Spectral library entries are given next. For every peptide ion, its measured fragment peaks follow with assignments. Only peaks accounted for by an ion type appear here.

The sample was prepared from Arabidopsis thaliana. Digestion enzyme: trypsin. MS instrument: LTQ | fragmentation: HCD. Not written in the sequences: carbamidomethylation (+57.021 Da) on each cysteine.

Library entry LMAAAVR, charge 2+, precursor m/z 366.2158
104.053 38 immonium M
175.119 74 y(1)
217.136 63 a(2)
487.294 100 y(5)
618.344 33 y(6)
Certainty: 0.90

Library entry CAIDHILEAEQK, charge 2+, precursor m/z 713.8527
101.071 39 immonium Q
110.071 100 immonium H
129.102 93 y(1)-H2O
130.086 45 y(1)-NH3
147.113 84 y(1)
204.080 36 a(2)
232.075 65 b(2)
258.143 44 y(2)-NH3
275.170 33 y(2)
345.158 34 b(3)
604.287 45 y(5)
705.340 36 p-NH3(2+)
710.329 34 b(6)
967.511 38 y(8)
Certainty: 0.99